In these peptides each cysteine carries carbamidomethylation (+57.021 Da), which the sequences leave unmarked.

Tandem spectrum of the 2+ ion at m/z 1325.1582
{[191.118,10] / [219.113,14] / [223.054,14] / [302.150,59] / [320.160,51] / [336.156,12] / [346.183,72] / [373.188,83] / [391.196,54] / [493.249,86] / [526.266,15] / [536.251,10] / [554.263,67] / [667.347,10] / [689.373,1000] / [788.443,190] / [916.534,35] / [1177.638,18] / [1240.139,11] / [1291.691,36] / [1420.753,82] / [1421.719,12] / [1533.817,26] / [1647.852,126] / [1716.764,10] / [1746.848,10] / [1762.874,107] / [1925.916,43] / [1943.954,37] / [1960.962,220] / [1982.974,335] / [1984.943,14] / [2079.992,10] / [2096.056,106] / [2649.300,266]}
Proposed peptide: AFTAYLGYDNIENNFKVPVFGNR (0.99)
Calculated monoisotopic mass: 2648.3023 Da
Mass error: -0.2 ppm
Explained intensity: 97%
Cleavages seen: 17 of 22
Source protein: 5-formaminoimidazole-4-carboxamide-1-(Beta)-D-ribofuranosyl 5'-monophosphate ligase (purP2, A0A060HJW3)
Protein positions: 96-118
Order not fixed by the main ion series: A1-F2, N14-F15, P18-V19, G21-R23
Identified fragments:
{[191.118,10] a2 / [219.113,14] b2 / [223.054,14] unknown / [302.150,59] b3-18 / [320.160,51] b3 / [336.156,12] TAY internal / [346.183,72] y3 / [373.188,83] b4-18 / [391.196,54] b4 / [493.249,86] y4 / [526.266,15] a5 / [536.251,10] b5-18 / [554.263,67] b5 / [667.347,10] b6 / [689.373,1000] y6 / [788.443,190] y7 / [916.534,35] y8 / [1177.638,18] y10 / [1240.139,11] unknown / [1291.691,36] y11 / [1420.753,82] y12 / [1421.719,12] unknown / [1533.817,26] y13 / [1647.852,126] y14 / [1716.764,10] b15-17 / [1746.848,10] unknown / [1762.874,107] y15 / [1925.916,43] y16 / [1943.954,37] unknown / [1960.962,220] b17 / [1982.974,335] y17 / [1984.943,14] unknown / [2079.992,10] unknown / [2096.056,106] y18 / [2649.300,266] p}

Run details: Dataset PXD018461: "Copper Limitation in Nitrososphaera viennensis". Taxonomy: Nitrososphaera viennensis EN76. Experimental condition: strain: EN76; material: cells; treatment: copper limitation (TETA chelator); time: 13 days; extract: TRIzol protein extract. The proteins had been digested by trypsin. MS used: Q Exactive Plus. Processing: isotope clusters collapsed and converted to charge 1; other peaks left as measured.